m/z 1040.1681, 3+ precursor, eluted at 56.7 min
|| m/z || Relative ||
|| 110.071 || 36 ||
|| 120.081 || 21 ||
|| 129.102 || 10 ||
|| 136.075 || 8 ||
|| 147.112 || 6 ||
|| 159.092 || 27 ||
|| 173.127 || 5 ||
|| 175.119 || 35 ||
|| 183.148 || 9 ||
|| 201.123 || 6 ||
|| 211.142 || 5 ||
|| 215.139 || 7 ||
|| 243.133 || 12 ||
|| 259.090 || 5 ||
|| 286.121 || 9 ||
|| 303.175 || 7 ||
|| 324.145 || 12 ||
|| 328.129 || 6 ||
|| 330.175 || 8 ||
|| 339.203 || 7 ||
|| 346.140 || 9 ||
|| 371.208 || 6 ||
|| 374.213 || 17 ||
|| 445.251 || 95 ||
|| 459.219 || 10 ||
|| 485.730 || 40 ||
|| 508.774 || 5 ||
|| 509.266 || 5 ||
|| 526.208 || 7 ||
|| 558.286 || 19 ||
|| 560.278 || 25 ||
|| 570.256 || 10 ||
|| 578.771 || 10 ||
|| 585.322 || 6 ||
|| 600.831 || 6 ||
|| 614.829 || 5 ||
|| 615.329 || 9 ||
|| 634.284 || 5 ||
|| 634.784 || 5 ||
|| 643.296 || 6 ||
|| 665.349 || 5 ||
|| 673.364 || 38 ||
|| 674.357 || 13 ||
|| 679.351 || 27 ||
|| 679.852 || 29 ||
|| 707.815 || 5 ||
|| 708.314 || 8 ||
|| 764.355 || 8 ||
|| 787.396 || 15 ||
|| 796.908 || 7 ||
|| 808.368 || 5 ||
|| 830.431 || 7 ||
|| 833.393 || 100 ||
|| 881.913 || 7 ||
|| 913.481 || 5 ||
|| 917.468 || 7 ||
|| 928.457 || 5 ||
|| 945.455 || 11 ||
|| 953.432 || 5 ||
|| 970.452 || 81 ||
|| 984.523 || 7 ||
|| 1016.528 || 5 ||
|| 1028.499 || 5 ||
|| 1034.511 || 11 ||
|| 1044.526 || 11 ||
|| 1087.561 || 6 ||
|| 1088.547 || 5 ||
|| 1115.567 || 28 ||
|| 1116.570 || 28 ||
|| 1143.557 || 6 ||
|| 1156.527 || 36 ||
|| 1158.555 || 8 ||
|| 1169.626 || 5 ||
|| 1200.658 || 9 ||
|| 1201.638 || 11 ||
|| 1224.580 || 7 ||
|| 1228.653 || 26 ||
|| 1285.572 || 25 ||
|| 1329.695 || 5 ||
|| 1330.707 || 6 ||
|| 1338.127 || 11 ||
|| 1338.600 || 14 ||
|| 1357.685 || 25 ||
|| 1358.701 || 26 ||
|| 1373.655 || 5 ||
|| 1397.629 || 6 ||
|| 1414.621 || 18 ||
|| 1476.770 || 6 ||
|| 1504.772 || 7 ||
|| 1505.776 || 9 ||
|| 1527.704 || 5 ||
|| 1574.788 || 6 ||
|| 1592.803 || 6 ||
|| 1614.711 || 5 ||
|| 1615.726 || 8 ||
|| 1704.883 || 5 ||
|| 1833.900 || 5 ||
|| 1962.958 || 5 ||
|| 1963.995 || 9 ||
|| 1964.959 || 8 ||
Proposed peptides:
#1 MGPLQFRDVAIEFSLEEWHC[+57.0215]LDAAQR | 99%
Elemental formula: C138H208N38O41S2 | Monoisotopic mass: 3117.4801 Da | Error: +0.8 ppm | Order not shown by the fragments: M1-P3, L4-R7
Ions assigned:
* 833.393 = y7+
* 445.251 = y4+
* 970.452 = y8+
* 485.730 = y8++
* 673.364 = y6+
* 1156.527 = y9+
* 110.071 = immonium H
* 175.119 = y1+
* 679.852 = b12++ isotope
* 1116.570 = b10+ isotope
* 1115.567 = b10+
* 159.092 = immonium W
* 679.351 = b12++
* 1228.653 = b11+
* 1285.572 = y10+
* 1357.685 = b12+
* 560.278 = y5+
* 120.081 = immonium F
* 558.286 = b10++
* 1414.621 = y11+
* 374.213 = y3+
* 787.396 = b14-H2O++
* 324.145 = internal WH
* 243.133 = internal IE
* 1044.526 = b9+
* 945.455 = b8+
* 578.771 = y9++
* 570.256 = y9-NH3++
* 1200.658 = a11+
* 183.148 = internal PL-CO
* 1505.776 = b13+ isotope
* 286.121 = b3+
* 1615.726 = y13+ isotope
* 708.314 = y11++ isotope
* 764.355 = y12++
* 526.208 = internal HC[+57.0215]LD
* 215.139 = internal IE-CO
* 830.431 = b7+
* 339.203 = internal PLQ
* 303.175 = y2+
* 1504.772 = b13+
* 917.468 = b16++
* 201.123 = internal SL
* 1476.770 = a13+
* 1143.557 = b19++
* 1330.707 = a12+ isotope
* 643.296 = y10++
* 1574.788 = b14-NH3+
* 173.127 = internal SL-CO
* 1016.528 = a9+
* 614.829 = b11++
* 634.784 = y10-NH3++
* 1614.711 = y13+
* 1833.900 = b16+
* 1704.883 = b15+
* 634.284 = y10-H2O++
* 1329.695 = a12+
* 707.815 = y11++
* 1527.704 = y12+
* 211.142 = internal PL
* 259.090 = internal EE
* 953.432 = y8-NH3+
* 1962.958 = b17+

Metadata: Sample details: run type: standard. MS2 fragmentation method: HCD. The peptides are synthetic standards.